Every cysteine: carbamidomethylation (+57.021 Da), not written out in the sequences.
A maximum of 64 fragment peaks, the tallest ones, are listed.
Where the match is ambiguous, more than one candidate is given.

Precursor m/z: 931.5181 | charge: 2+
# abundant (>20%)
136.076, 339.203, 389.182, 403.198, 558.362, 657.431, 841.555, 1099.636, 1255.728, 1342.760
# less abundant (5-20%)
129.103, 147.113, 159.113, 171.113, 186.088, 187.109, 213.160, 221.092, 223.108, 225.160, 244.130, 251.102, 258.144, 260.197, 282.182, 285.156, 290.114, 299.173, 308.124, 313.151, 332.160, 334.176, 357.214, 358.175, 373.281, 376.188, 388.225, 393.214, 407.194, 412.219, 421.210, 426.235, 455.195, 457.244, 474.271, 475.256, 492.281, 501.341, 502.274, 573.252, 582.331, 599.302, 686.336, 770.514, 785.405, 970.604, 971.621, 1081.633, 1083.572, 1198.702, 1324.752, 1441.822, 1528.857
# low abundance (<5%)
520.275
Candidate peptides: {"IGYSVSGVEEALVGQILK": 0.99}
Modifications: none | Chemical formula: C84H140N20O27 | Monoisotopic mass: 1861.0197 Da | Error: +1.1 ppm | Backbone bonds with an ion: 16 of 17 | Organism: Paracoccus denitrificans | Measured neutral mass: 1861.022 Da
Peak identities:
  147.113 y1
  260.197 y2
  373.281 y3
  501.341 y4
  558.362 y5
  657.431 y6
  770.514 y7
  841.555 y8
  970.604 y9
  1099.636 y10
  1198.702 y11
  1255.728 y12
  1342.760 y13
  1441.822 y14
  1528.857 y15
  171.113 b2
  334.176 b3
  421.210 b4
  520.275 b5
  129.103 y1-18
  1081.633 y10-18
  1324.752 y13-18
  403.198 b4-18
  393.214 a4
  492.281 a5
  159.113 internal SV-28
  186.088 internal GQ
  187.109 internal SV
  213.160 internal LV
  221.092 internal GY
  223.108 internal YS-28
  244.130 internal VSG
  251.102 internal YS
  285.156 internal VGQ
  290.114 internal GYS-18
  299.173 internal GQI
  308.124 internal GYS
  407.194 internal GYSV
  136.076 Y immonium

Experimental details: The origin of the sample is Paracoccus denitrificans PD1222. Conditions of this sample: strain: PD1222; material: cells; time: mid-exponential phase; extract: SDS lysate, tryptic peptides (SP3). Peptides were generated by digestion with trypsin. Measured on Q Exactive.